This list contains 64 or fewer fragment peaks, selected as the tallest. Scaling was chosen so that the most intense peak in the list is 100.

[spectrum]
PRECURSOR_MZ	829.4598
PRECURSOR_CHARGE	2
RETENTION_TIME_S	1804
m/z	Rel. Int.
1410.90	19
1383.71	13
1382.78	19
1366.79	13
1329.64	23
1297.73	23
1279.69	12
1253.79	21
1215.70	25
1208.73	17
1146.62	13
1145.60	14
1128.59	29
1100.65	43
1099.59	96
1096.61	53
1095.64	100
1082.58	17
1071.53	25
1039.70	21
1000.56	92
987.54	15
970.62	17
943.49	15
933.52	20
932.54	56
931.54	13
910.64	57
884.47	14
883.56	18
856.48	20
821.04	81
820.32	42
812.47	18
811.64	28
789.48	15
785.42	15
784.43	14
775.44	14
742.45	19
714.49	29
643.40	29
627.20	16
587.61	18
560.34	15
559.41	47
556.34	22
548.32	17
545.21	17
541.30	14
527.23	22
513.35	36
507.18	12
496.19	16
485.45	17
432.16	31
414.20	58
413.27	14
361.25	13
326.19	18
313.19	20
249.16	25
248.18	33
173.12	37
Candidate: QRIDTLGVSEPTITK [very high]
Modified residues: none | Molecular formula: C71H124N20O25 | Error: +0.2 ppm | Explained intensity: 30% | Bonds covered: 8 of 14 | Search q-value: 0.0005
Assigned peaks:
b10: 1099.59
y5: 559.41
b10 13C: 1100.65
p-18(2+): 820.32
b4: 513.35
y2: 248.18
b12: 1297.73
y8-18: 856.48
b13: 1410.90
a13: 1382.78
b8: 883.56
b9: 970.62
b10-17: 1082.58
y5 13C: 560.34
b7: 784.43
y11: 1145.60
y7: 775.44
y3: 361.25
y9: 931.54
b12-18: 1279.69

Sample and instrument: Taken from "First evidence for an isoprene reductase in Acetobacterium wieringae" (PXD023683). Experimental condition: organism: enrichment culture (Acetobacterium wieringae and Comamonas sp.); material: cells; medium: H2/bicarbonate minimal medium; treatment: no isoprene; time: 10 days. Proteolytic enzyme: trypsin. The mass spectrometer used was Orbitrap Fusion Lumos, with HCD as the fragmentation method. Fragment masses are of low resolution, good to about 0.5 m/z.